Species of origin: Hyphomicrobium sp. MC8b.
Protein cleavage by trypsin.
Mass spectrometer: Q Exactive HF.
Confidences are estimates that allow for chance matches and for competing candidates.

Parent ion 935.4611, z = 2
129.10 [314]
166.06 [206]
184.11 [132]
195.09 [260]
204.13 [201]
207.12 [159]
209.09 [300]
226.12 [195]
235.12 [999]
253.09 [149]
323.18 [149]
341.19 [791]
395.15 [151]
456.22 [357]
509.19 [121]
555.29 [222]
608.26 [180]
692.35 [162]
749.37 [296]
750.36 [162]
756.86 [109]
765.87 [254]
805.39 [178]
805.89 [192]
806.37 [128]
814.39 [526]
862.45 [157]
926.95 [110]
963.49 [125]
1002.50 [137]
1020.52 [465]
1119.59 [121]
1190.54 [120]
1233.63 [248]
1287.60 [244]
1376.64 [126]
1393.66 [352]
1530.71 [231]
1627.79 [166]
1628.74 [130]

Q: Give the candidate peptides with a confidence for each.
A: {"NKPHC(cam)NVGTIGHVDHGK": "confident"}

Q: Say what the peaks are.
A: 204.13 is y2, 341.19 is y3, 456.22 is y4, 555.29 is y5, 692.35 is y6, 749.37 is y7, 862.45 is y8, 963.49 is y9, 1020.52 is y10, 1119.59 is y11, 1233.63 is y12, 1393.66 is y13, 1530.71 is y14, 765.87 is y14 2+, 1627.79 is y15, 814.39 is y15 2+, 129.10 is y1-H2O, 323.18 is y3-H2O, 1002.50 is y10-H2O, 1376.64 is y13-NH3, 805.39 is y15-H2O 2+, 805.89 is y15-NH3 2+, 226.12 is b2-NH3, 756.86 is b14-NH3 2+, 926.95 is precursor-NH3 2+, 195.09 is internal GH, 207.12 is internal PH-CO, 235.12 is internal PH, 253.09 is internal DH, 395.15 is internal PHC(cam), 509.19 is internal PHC(cam)N, 608.26 is internal PHC(cam)NV

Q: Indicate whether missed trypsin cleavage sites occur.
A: It has none.

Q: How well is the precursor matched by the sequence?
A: We calculate m/z 935.4605, so the error is +0.7 ppm.